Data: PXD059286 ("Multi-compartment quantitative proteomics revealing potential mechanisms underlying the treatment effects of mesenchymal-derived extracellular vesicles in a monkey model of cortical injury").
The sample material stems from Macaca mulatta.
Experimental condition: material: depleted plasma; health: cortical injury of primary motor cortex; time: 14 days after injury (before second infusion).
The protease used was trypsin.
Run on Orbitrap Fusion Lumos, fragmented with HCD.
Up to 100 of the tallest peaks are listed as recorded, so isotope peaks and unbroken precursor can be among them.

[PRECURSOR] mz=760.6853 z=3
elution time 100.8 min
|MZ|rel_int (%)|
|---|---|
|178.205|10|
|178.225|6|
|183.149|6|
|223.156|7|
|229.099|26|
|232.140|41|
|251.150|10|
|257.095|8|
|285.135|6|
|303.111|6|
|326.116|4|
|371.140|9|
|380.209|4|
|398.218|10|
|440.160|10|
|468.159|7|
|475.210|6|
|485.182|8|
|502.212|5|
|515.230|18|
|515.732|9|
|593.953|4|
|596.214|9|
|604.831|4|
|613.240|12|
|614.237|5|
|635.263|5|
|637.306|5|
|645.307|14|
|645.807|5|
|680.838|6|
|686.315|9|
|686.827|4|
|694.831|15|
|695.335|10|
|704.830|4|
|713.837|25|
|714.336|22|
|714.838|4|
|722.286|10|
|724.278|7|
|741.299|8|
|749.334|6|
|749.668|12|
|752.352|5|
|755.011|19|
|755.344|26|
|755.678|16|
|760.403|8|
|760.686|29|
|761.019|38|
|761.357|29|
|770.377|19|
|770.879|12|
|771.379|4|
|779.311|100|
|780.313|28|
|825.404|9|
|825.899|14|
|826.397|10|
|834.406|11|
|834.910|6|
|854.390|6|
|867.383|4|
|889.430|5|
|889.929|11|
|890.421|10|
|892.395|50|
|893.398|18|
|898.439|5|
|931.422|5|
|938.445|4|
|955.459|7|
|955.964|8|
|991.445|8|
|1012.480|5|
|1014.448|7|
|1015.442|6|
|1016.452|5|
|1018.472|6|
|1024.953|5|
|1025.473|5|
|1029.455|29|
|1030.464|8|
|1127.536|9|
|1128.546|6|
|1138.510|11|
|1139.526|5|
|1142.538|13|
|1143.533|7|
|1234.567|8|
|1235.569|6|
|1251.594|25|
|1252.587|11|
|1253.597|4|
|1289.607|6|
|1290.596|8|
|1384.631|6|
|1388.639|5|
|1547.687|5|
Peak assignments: 232.140 -> y2 +GR, 635.263 -> y5 +C(cam)QD, 722.286 -> y6 +S, 779.311 -> y7 +G, 892.395 -> y8 +I, 1029.455 -> y9 +H, 515.230 -> y9^2, 1142.538 -> y10 +L, 1289.607 -> y11 +F, 645.307 -> y11^2, 713.837 -> y12^2 +H, 770.377 -> y13^2 +L, 834.406 -> y14^2 +Q, 898.439 -> y15^2 +Q, 955.459 -> y16^2 +N, 637.306 -> y16^3, 1012.480 -> y17^2 +N, 257.095 -> b2 +C(pyrocam)L, 371.140 -> b3 +N, 485.182 -> b4 +N, 613.240 -> b5 +Q, 741.299 -> b6 +Q, 854.390 -> b7 +L, 991.445 -> b8 +H, 1138.510 -> b9 +F, 1251.594 -> b10 +L, 694.831 -> b11^2 +H, 1024.953 -> b17^2, 704.830 -> y12-18^2, 825.404 -> y14-18^2, 825.899 -> y14-17^2, 889.430 -> y15-18^2, 889.929 -> y15-17^2, 468.159 -> b4-17, 596.214 -> b5-17, 724.278 -> b6-17, 1234.567 -> b10-17, 686.315 -> b11-17^2, 229.099 -> a2, 755.011 -> p-17^3, 760.686 -> p^3, 223.156 -> LH-28 internal, 251.150 -> LH internal, 285.135 -> HF internal, 398.218 -> LHF internal, 515.732 -> y9^2 13C, 645.807 -> y11^2 13C, 695.335 -> b11^2 13C, 714.336 -> y12^2 13C, 714.838 -> y12^2 13C2, 755.344 -> p-17^3 13C, 755.678 -> p-17^3 13C2, 761.019 -> p^3 13C, 761.357 -> p^3 13C2, 770.879 -> y13^2 13C, 771.379 -> y13^2 13C2, 780.313 -> y7 13C, 826.397 -> y14-17^2 13C, 834.910 -> y14^2 13C, 893.398 -> y8 13C, 955.964 -> y16^2 13C, 1030.464 -> y9 13C, 1143.533 -> y10 13C, 1235.569 -> b10-17 13C, 1252.587 -> b10 13C, 1253.597 -> b10 13C2
Peptide: C(pyrocam)LNNQQLHFLHIGSC(cam)QDGR
Assignment confidence: 75%
Close rivals: anything else (25%)